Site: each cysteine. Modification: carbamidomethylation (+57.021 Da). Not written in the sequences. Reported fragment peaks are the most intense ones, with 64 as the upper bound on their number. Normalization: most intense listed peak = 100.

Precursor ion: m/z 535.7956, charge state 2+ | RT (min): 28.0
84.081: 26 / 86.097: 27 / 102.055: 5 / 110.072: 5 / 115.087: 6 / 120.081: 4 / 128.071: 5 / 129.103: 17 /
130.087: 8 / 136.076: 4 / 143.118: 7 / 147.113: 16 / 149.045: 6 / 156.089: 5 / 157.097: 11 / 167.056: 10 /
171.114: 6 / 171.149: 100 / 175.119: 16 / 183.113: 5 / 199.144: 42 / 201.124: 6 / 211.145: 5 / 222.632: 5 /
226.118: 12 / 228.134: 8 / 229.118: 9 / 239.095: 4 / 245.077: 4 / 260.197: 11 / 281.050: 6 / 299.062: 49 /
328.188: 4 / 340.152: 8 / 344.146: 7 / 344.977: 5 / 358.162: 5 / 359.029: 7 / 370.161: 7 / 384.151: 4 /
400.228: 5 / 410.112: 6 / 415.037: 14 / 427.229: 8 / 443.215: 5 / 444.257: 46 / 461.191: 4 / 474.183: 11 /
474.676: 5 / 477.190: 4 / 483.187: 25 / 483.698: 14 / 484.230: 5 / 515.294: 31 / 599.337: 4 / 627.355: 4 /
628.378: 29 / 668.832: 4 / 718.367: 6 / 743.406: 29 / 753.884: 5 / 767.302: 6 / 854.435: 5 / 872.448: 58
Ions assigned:
ion	m/z
y1 +R	175.12
y4 +PAT	444.26
y5 +A	515.29
y6 +L	628.38
y7 +D	743.41
y8 +E	872.45
b2 +VV	199.14
b3 +E	328.19
b4 +D	443.22
y4-NH3	427.23
y8-H2O	854.44
a2	171.15
internal VE-CO	201.12
internal VE	229.12
internal ED	245.08
internal EDL-H2O	340.15
internal VED	344.15
internal EDL	358.16
imm. L/I	86.10
imm. E	102.06
Candidates:
1) VVEDLAPATR [0.99]
Mods: none
Chemical formula: C46H79N13O16
Theoretical neutral mass: 1069.5768 Da
Taxon: Frankia alni
Observed mass: 1069.577 Da

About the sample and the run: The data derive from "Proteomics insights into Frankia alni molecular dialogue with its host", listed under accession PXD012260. The sample under study is from Frankia alni ACN14a. Proteomic profiling of the nitrogen-fixing actinobacterium Frankia alni ACN14a to define proteins involved in its molecular dialogue with its actinorhizal plant host. Recorded for this sample: strain: ACN14a. Peptides were produced with trypsin as the protease. MS used: Q Exactive.